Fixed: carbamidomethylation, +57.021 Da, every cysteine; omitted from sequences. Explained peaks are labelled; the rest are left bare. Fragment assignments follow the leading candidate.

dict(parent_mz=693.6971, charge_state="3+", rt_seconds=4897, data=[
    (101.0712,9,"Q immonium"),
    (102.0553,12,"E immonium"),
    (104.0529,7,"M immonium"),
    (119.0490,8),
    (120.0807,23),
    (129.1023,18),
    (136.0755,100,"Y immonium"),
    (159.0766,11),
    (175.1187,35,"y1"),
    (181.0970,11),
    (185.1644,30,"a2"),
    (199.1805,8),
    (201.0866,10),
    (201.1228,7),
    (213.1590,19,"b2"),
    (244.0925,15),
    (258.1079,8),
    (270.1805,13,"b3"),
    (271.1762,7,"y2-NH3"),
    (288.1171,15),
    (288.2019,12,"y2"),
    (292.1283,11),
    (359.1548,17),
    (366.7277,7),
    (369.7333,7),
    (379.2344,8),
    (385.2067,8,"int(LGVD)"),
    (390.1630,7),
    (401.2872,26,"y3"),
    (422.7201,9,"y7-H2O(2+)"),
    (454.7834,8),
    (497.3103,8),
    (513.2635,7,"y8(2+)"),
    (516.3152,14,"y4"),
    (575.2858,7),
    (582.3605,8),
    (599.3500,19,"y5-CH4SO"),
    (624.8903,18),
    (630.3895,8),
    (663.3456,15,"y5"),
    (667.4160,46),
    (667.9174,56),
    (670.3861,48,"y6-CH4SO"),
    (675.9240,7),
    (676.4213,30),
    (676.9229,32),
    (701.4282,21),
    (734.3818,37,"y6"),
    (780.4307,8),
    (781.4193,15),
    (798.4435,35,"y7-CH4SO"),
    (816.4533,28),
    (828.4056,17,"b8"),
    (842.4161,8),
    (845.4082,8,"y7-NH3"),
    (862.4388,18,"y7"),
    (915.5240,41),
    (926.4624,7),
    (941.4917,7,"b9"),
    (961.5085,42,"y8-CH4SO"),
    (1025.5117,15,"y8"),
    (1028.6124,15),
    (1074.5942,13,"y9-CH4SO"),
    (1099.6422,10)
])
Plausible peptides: {"VLGVDQSEILYQAM(ox)DIIR": 0.99}
Formula: C91H151N23O30S; Mass error: -1.1 ppm; Matched intensity: 50%; Bonds covered: 12 of 17; From protein: Protein arginine N-methyltransferase 3 (PRMT3, O60678); Protein positions: 281-298; Neutral mass: 2078.069 Da; Stretches of unproven order: V1-L2, V4-E8

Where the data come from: Source species: Homo sapiens. Peptides were generated by digestion with trypsin. The method of fragmentation was HCD.